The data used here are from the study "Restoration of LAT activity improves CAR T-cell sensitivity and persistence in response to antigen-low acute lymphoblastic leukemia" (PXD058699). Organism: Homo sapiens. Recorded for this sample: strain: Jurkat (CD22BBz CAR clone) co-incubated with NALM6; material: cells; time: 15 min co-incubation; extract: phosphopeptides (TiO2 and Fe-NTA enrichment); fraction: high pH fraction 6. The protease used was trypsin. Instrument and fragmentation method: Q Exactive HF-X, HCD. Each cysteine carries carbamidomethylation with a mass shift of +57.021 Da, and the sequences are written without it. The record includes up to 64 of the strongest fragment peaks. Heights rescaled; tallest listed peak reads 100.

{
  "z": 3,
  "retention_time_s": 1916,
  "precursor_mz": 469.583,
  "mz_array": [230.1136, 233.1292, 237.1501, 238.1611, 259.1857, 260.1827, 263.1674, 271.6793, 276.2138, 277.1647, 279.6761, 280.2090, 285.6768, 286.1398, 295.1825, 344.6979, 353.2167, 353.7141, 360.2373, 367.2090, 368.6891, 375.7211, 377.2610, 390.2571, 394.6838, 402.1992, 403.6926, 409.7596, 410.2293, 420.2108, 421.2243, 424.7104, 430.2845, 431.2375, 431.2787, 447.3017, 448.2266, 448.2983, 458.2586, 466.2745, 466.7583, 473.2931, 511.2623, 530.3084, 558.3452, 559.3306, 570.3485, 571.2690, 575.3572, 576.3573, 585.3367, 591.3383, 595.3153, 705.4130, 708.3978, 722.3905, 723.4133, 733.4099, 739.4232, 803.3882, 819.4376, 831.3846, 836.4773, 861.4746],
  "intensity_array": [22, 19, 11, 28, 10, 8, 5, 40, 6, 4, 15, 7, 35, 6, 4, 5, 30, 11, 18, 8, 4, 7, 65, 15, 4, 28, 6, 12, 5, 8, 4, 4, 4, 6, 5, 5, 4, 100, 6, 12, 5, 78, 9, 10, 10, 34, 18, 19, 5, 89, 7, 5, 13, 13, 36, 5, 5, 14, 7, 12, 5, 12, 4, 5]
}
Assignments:
448.30 → y(4)
576.36 → y(5)
473.29 → b(4)-98
377.26 → y(3)
285.68 → b(5)-98^2
559.33 → y(5)-17
571.27 → b(4)
570.35 → b(5)-98
360.24 → y(3)-17
390.26 → b(3)
733.41 → b(6)-98
831.38 → b(6)
803.39 → a(6)
237.15 → b(4)-98^2
259.19 → b(2)-17
367.21 → b(6)-98^2
739.42 → y(6)
280.21 → y(2)
276.21 → b(2)
286.14 → b(4)^2
431.24 → b(7)-98^2
466.76 → b(8)-98^2
722.39 → y(6)-17
431.28 → y(4)-17
410.23 → y(7)-17^2
861.47 → b(7)-98
836.48 → y(7)
Top hit: LR(+6)NT(ph)PYQAPVR(+6)
Probability correct: 99%
Modified residues: a heavy SILAC label on R2, phosphorylation on T4 and a heavy SILAC label on R11 | Elemental formula: C46[13C]12H96N19O19P | Matched intensity: 59% | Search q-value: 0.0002 | Protein: Nuclear pore complex protein Nup153 (NUP153, P49790)